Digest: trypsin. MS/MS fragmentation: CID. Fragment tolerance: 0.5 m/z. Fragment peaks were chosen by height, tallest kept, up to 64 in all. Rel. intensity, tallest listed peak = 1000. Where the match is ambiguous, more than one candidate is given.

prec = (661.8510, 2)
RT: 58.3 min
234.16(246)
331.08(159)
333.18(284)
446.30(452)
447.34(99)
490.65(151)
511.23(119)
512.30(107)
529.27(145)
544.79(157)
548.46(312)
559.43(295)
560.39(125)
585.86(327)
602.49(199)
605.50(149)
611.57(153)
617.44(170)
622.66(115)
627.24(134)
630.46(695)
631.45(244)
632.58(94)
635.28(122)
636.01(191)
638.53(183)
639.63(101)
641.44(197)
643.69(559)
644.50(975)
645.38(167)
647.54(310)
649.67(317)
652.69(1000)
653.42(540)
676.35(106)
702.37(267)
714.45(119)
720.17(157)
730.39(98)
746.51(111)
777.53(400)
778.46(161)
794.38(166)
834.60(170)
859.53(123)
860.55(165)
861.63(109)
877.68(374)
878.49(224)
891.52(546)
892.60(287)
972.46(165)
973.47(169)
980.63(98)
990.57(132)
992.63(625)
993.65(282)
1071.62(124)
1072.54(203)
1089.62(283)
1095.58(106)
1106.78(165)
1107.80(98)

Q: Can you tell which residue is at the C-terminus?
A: K, that is, lysine.

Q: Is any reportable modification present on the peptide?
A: No modification to report.

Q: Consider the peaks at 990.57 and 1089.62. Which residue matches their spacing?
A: The separation is 99.05, consistent with valine (V) at residue mass 99.07.

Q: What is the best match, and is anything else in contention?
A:
#1 SENTNFAILVSK: 0.99

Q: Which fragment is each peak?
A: 652.69 = parent-H2O^2, 630.46 = y6, 992.63 = y9, 891.52 = y8, 446.30 = y4, 777.53 = y7, 559.43 = y5, 892.60 = y8 13C, 333.18 = y3, 1089.62 = b10, 993.65 = y9 13C, 234.16 = y2, 631.45 = y6 13C, 1072.54 = b10-NH3, 973.47 = b9-NH3, 1106.78 = y10, 972.46 = b9-H2O, 778.46 = y7 13C, 331.08 = b3, 529.27 = b5-NH3, 990.57 = b9, 560.39 = y5 13C, 1071.62 = b10-H2O, 859.53 = b8-H2O, 676.35 = b6-NH3, 447.34 = y4 13C, 1107.80 = y10 13C